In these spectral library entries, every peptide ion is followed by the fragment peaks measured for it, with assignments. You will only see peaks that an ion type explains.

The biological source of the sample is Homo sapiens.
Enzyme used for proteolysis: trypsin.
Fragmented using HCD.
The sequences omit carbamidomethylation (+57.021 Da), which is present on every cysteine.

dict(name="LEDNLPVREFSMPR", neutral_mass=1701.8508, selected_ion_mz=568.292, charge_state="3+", MZ=[102.06, 104.05, 112.09, 120.08, 157.11, 158.09, 169.13, 175.12, 197.13, 200.14, 215.14, 228.13, 230.08, 243.13, 255.14, 272.17, 341.11, 343.16, 358.16, 359.12, 444.21, 453.21, 461.73, 472.20, 511.27, 550.79, 551.28, 559.79, 616.33, 637.31, 664.84, 673.35, 721.86, 722.36, 730.87, 766.35, 786.38, 786.88, 795.39, 905.42, 1101.55], I=[12, 3, 4, 19, 1, 2, 4, 12, 5, 4, 52, 4, 9, 23, 11, 5, 4, 2, 3, 3, 1, 1, 2, 3, 3, 2, 9, 56, 13, 5, 4, 45, 3, 6, 100, 1, 11, 15, 57, 3, 8], assignment=["immonium E", "immonium M", "immonium R-NH3", "immonium F", "y1-H2O", "y1-NH3", "internal PV-CO", "y1", "internal PV", "internal NL-CO", "a2", "internal NL", "internal DN", "b2", "y2-NH3", "y2", "internal EDN-H2O", "internal DNL", "b3", "internal EDN", "a4", "y7-NH3^2", "y7^2", "b4", "y8^2", "y9-H2O^2", "y9-NH3^2", "y9^2", "y10^2", "y5", "y11-NH3^2", "y11^2", "y12-H2O^2", "y12-NH3^2", "y12^2", "y6", "y13-H2O^2", "y13-NH3^2", "y13^2", "y7-NH3", "y9-NH3"])
Reliability: 99%

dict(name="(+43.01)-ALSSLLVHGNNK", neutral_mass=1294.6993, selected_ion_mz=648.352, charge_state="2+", MZ=[110.07, 115.05, 129.10, 130.09, 147.11, 172.07, 173.13, 183.11, 195.09, 200.14, 201.12, 228.13, 244.13, 261.16, 270.15, 288.16, 297.16, 315.16, 350.22, 375.20, 384.19, 423.17, 432.22, 447.76, 497.27, 515.28, 552.25, 569.28, 668.35, 781.44, 894.51, 981.54, 1051.56, 1068.57], I=[80, 22, 100, 42, 40, 5, 17, 23, 7, 26, 20, 95, 4, 9, 19, 5, 17, 7, 6, 6, 25, 7, 36, 5, 16, 10, 15, 73, 34, 30, 9, 18, 6, 25], assignment=["immonium H", "b1", "y1-H2O", "y1-NH3", "y1", "internal GN", "internal LS-CO", "internal LS-H2O", "internal HG", "a2", "internal LS", "b2", "y2-NH3", "y2", "internal LSS-H2O", "internal LSS", "b3-H2O", "b3", "internal LVH", "y3", "b4-H2O", "internal HGNN", "y4", "y8^2", "b5-H2O", "b5", "y5-NH3", "y5", "y6", "y7", "y8", "y9", "y10-NH3", "y10"])
Reliability: 90%

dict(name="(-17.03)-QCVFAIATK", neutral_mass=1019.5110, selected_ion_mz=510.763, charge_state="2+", MZ=[101.07, 120.08, 129.10, 130.09, 133.04, 147.11, 230.15, 244.07, 248.16, 256.16, 272.07, 301.19, 318.18, 319.20, 332.20, 343.14, 371.14, 403.23, 432.28, 503.32, 518.21, 650.39], I=[6, 87, 100, 33, 4, 50, 10, 34, 36, 5, 84, 9, 12, 54, 9, 15, 49, 5, 24, 31, 11, 30], assignment=["immonium Q", "immonium F", "y1-H2O", "y1-NH3", "immonium C(cam)", "y1", "y2-H2O", "a2", "y2", "internal AIA", "b2", "y3-H2O", "internal VFA", "y3", "internal FAI", "a3", "b3", "internal FAIA", "y4", "y5", "b4", "y6"])
Reliability: 99%